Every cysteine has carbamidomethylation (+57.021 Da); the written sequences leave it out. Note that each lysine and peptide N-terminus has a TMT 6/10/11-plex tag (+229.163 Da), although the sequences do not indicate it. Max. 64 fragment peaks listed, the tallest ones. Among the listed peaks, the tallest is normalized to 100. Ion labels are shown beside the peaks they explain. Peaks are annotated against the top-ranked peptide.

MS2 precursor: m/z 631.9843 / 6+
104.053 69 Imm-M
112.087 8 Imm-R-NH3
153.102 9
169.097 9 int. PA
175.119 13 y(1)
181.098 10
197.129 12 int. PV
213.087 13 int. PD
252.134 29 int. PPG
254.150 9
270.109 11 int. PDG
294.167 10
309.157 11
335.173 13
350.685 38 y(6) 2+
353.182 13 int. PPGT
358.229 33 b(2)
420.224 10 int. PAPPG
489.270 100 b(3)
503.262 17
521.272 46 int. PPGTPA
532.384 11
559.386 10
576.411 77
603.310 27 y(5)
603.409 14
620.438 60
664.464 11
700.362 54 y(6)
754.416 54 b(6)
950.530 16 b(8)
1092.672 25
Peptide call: GAMPPAPVPPGTPAPPGPATMMPDGTLGLT[Phospho]PPTTER
Chance of being right: 35%
Alternative assignments: GAMPPAPVPPGT[Phospho]PAPPGPATMMPDGTLGLTPPTTER 15%; GAMPPAPVPPGTPAPPGPATMMPDGT[Phospho]LGLTPPTTER 10%
The fragments leave the site open.
Neutral mass: 3785.862 Da

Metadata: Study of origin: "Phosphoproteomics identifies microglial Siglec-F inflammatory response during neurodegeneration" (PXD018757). Taxon: Mus musculus. Sample conditions: method: TMT labelled, phosphopeptide enrichment, LC-MS/MS. Proteins were proteolysed with trypsin. Fragmentation mode: HCD.